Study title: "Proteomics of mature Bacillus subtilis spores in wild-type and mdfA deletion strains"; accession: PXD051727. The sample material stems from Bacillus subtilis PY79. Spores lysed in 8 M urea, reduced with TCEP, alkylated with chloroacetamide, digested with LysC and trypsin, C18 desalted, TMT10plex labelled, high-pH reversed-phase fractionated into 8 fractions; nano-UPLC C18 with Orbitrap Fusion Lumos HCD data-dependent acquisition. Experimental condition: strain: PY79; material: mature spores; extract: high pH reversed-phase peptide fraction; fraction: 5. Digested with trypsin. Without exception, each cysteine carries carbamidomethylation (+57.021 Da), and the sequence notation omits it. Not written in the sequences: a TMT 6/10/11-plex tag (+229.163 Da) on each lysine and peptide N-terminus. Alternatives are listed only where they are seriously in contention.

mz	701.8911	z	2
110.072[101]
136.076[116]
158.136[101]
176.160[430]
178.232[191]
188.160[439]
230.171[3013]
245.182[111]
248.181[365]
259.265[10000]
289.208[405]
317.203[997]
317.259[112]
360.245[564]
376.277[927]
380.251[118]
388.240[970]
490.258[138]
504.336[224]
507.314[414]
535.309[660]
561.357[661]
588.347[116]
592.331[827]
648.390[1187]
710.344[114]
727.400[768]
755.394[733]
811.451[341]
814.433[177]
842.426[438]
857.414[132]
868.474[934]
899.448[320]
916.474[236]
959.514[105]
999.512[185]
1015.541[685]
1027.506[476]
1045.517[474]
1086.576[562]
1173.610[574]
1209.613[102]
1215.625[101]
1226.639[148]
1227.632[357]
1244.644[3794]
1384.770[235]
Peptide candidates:
1. SAFGYSGQK	firm, 99%
Modifications: only the fixed ones; Molecular formula: C58[13C]8H101N13[15N]2O18; Monoisotopic mass: 1401.7658 Da; Bonds covered: 8 of 8; From protein: 1-pyrroline-5-carboxylate dehydrogenase (rocA, P39634); Precursor neutral mass: 1401.768 Da; Residues whose order the peaks leave open: none
Fragment assignments:
tag ion: 230.171
y4: 648.390
b1: 317.203
b2: 388.240
y6: 868.474
y1: 376.277
b4: 592.331
a5: 727.400
b5: 755.394
y7: 1015.541
y3: 561.357
b3: 535.309
a2: 360.245
y8: 1086.576
b8: 1027.506
b6: 842.426
a3: 507.314
a1: 289.208
y5: 811.451
b7: 899.448
y2: 504.336
a8: 999.512
a6: 814.433
imm(Y): 136.076